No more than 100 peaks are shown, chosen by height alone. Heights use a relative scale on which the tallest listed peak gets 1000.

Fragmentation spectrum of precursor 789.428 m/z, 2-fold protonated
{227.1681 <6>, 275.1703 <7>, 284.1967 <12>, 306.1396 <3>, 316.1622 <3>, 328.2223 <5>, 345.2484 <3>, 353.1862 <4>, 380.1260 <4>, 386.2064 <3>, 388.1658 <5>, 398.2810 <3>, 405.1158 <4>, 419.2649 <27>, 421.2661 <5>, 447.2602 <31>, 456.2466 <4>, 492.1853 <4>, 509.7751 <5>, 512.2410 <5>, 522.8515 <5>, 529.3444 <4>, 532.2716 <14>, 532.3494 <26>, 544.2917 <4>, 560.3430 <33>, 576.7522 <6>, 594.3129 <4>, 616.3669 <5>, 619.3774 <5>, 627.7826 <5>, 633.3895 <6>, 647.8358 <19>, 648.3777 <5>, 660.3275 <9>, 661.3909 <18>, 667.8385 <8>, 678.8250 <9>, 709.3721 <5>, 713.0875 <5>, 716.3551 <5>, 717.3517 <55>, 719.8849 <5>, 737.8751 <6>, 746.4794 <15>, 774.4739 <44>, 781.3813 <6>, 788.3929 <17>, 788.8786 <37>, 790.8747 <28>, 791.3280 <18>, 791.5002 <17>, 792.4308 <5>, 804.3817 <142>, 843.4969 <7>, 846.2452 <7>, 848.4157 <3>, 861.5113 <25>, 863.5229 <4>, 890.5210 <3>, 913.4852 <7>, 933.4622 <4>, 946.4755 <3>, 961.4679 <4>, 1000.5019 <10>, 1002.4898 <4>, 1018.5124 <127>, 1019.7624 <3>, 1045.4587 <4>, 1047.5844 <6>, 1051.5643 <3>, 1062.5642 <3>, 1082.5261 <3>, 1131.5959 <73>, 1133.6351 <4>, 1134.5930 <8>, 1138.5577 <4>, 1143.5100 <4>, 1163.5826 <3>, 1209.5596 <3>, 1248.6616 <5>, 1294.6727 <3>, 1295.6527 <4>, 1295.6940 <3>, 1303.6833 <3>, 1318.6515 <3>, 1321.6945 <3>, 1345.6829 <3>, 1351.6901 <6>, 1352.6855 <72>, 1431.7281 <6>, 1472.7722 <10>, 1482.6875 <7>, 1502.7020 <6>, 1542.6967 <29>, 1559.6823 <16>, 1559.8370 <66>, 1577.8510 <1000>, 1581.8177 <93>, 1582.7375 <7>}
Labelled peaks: 275.1703: y3; 284.1967: b3; 386.2064: y4-H2O; 419.2649: a4; 447.2602: b4; 532.2716: y5; 532.3494: a5; 560.3430: b5; 647.8358: y11++; 660.3275: y6; 667.8385: y12-NH3++; 717.3517: y7; 746.4794: a6; 774.4739: b6; 804.3817: y8; 843.4969: b7-H2O; 861.5113: b7; 1000.5019: y9-H2O; 1018.5124: y9; 1131.5959: y10; 1294.6727: y11; 1303.6833: b11; 1351.6901: y12; 1577.8510: parent
Plausible peptides: {"ILGYIK[hydroxyisobutyryl]SGQQEGAK": 0.40}

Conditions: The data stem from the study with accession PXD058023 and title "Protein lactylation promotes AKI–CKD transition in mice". Organism(s): Mus musculus. Sample details: material: kidney. Enzymatic digestion was performed using trypsin. Acquired on timsTOF Pro. Fragment peaks have been charge-reduced to 1+ wherever their charge could be determined.